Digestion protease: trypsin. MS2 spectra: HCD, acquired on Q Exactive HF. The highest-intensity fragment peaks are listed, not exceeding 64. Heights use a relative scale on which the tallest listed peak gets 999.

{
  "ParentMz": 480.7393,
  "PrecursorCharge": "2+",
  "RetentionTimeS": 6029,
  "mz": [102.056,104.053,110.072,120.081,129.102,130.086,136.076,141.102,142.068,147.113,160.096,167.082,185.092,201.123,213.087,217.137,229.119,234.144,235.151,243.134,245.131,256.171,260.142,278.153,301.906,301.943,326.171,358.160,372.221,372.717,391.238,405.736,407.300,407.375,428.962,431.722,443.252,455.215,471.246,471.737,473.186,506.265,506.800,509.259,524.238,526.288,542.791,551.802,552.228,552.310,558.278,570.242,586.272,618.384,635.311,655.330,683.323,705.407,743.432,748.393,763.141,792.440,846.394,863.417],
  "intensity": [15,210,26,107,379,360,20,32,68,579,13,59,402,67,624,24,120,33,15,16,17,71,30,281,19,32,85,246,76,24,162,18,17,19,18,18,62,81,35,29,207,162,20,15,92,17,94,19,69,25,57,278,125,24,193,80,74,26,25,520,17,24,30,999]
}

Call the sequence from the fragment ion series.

A neutral mass of 959.464 Da follows from the precursor at m/z 480.7393 with charge 2+.

Beginning at water plus a proton (19.018), read the y ions from the C-terminus:
y1 147.113: +128.095 = K
y2 278.153: +131.040 = M
y3 391.238: +113.085 = L/I
y4 506.265: +115.027 = D
y5 635.311: +129.046 = E
y6 748.393: +113.082 = L/I
y7 863.417: +115.024 = D
Spacing between the final y ion and MH+: 97.05 = P

b series | from N-terminus | start H+ (1.007):
b2 213.087: +212.080 = a gap, perhaps D + P
b3 326.171: +113.084 = L/I
b4 455.215: +129.044 = E
b5 570.242: +115.027 = D
b6 683.323: +113.081 = L/I
From the last b ion to the whole peptide (MH+ - H2O): 259.14 = a gap, perhaps K + M

The matched sequence, PDLEDLMK, has a theoretical mass of 959.463 Da. Note that the steps do not separate L from I.

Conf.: high
Annotated peaks: {"863.417": "y7", "213.087": "b2", "147.113": "y1", "748.393": "y6", "185.092": "a2", "129.102": "y1-H2O", "130.086": "y1-NH3", "278.153": "y2", "570.242": "b5", "358.160": "int. DLE", "104.053": "M immonium", "473.186": "int. DLED", "635.311": "y5", "391.238": "y3", "506.265": "y4", "229.119": "int. DL", "326.171": "b3", "455.215": "b4", "655.330": "a6", "683.323": "b6", "552.228": "b5-H2O", "201.123": "int. DL-CO", "471.246": "int. LEDL", "260.142": "y2-H2O", "846.394": "y7-NH3", "471.737": "prec-H2O^2", "217.137": "int. LM-CO", "245.131": "int. LM", "243.134": "int. LE", "102.056": "E immonium"}